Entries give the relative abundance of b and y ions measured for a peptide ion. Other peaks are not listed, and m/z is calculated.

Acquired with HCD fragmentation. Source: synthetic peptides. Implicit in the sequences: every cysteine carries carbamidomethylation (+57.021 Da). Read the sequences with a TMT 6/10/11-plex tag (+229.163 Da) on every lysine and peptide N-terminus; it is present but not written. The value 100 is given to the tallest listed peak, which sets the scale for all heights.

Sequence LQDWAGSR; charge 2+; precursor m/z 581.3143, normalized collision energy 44
175.119 51 y1
262.151 6 y2
319.172 10 y3
343.254 36 b1
390.210 14 y4
471.313 22 b2
576.289 99 y5
586.340 100 b3
691.316 8 y6
772.419 16 b4
819.374 10 y7
843.456 8 b5
900.478 6 b6

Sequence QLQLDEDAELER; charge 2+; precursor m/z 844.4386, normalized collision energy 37
175.119 61 y1
304.162 7 y2
358.229 78 b1
417.246 28 y3
471.313 34 b2
546.288 5 y4
599.371 47 b3
617.325 100 y5
712.456 18 b4
732.352 15 y6
827.482 34 b5
861.395 45 y7
956.525 9 b6
976.422 14 y8
1071.552 35 b7
1089.506 16 y9
1142.589 13 b8
1217.564 12 y10
1271.632 19 b9
1330.649 24 y11
1384.716 2 b10

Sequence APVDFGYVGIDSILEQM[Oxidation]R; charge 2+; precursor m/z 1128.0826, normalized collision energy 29
175.119 18 y1
301.207 94 b1
398.260 6 b2
450.213 6 y3
497.328 12 b3
612.355 100 b4
759.424 12 b5
816.445 12 b6
892.456 29 y7
977.983 6 y17 2+
979.509 18 b7
1078.577 24 b8
1120.567 18 y9
1135.599 6 b9
1177.588 12 y10
1248.683 6 b10
1276.657 6 y11
1363.710 35 b11
1643.810 18 y14
1676.910 6 b14
1954.958 12 y17

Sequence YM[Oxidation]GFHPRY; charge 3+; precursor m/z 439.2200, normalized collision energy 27
182.081 5 y1
218.121 1 y3 2+
286.651 12 y4 2+
338.182 2 y2
360.185 1 y5 2+
388.696 1 y6 2+
393.234 6 b1
435.235 100 y3
441.212 6 b5 2+
540.269 5 b2
567.789 2 b7 2+
572.294 28 y4
597.290 26 b3
719.362 3 y5
744.359 25 b4
776.384 3 y6

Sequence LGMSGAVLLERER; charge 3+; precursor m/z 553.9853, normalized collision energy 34
175.119 46 y1
230.635 31 y3 2+
295.156 2 y4 2+
304.162 11 y2
343.254 12 b1
351.698 8 y5 2+
400.276 10 b2
408.240 12 y6 2+
457.775 9 y7 2+
460.263 7 y3
493.293 3 y8 2+
521.804 5 y9 2+
531.316 12 b3
565.320 7 y10 2+
589.305 10 y4
618.348 8 b4
630.840 4 y11 2+
659.351 45 y12 2+
675.370 59 b5
678.897 16 b11 2+
702.389 16 y5
743.418 29 b12 2+
746.407 100 b6
815.473 16 y6
845.475 51 b7
914.542 5 y7
958.559 16 b8
985.579 1 y8
1042.600 3 y9
1071.643 3 b9
1129.632 5 y10
1200.686 7 b10
1260.673 1 y11
1317.694 3 y12

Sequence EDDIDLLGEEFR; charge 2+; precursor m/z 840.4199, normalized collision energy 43
175.119 40 y1
322.187 54 y2
359.213 17 b1
451.230 16 y3
474.240 27 b2
589.267 68 b3
637.294 7 y5
702.351 9 b4
750.378 9 y6
817.378 100 b5
863.462 46 y7
930.462 26 b6
978.489 5 y8
1043.546 7 b7
1091.573 14 y9
1100.567 5 b8
1206.600 10 y10

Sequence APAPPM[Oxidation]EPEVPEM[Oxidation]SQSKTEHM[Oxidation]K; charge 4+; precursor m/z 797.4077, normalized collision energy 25
301.207 7 b1
330.689 2 y3 2+
376.276 1 y1
469.297 50 b3
566.350 6 b4
641.662 40 y12 3+
660.370 3 y3
667.879 2 y7 2+
674.685 9 y13 3+
750.050 46 y15 3+
775.424 6 y9 2+
810.438 12 b6
906.778 9 y19 3+
913.463 2 y11 2+
937.785 2 b21 3+
939.481 47 b7
961.989 100 y12 2+
1011.524 10 y13 2+
1076.045 4 y14 2+
1124.571 39 y15 2+
1165.576 8 b9
1189.093 9 y16 2+
1262.610 2 y17 2+
1264.645 17 b10
1311.137 2 y18 2+

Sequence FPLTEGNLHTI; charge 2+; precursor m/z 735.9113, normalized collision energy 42
132.102 2 y1
233.150 8 y2
370.208 13 y3
377.239 100 b1
474.291 12 b2
587.375 35 b3
597.336 4 y5
688.423 24 b4
817.466 16 b5
874.487 27 b6
988.530 61 b7
1101.614 10 b8

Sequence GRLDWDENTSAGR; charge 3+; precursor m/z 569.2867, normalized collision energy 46
175.119 43 y1
222.150 41 b2 2+
232.140 11 y2
278.692 3 b3 2+
303.178 16 y3
336.206 100 b4 2+
390.210 25 y4
429.245 3 b5 2+
443.293 7 b2
486.759 57 b6 2+
491.257 16 y5
551.280 20 b7 2+
556.377 4 b3
605.300 21 y6
608.301 15 b8 2+
658.825 2 b9 2+
671.404 9 b4
702.341 3 b10 2+
734.343 29 y7
849.370 13 y8
857.483 2 b5
972.510 6 b6
1035.449 13 y9
1101.553 1 b7
1150.476 4 y10
1263.560 2 y11

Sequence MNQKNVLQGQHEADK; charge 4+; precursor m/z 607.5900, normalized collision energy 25
376.276 12 y1
414.724 42 y5 2+
491.303 21 y2
507.264 4 y7 2+
562.340 58 y3
579.659 50 b11 3+
587.344 12 b6 2+
622.673 100 b12 3+
643.886 12 b7 2+
646.352 29 b13 3+
684.695 17 b14 3+
691.382 38 y4
707.916 17 b8 2+
736.426 12 b9 2+
800.456 50 b10 2+
828.441 8 y5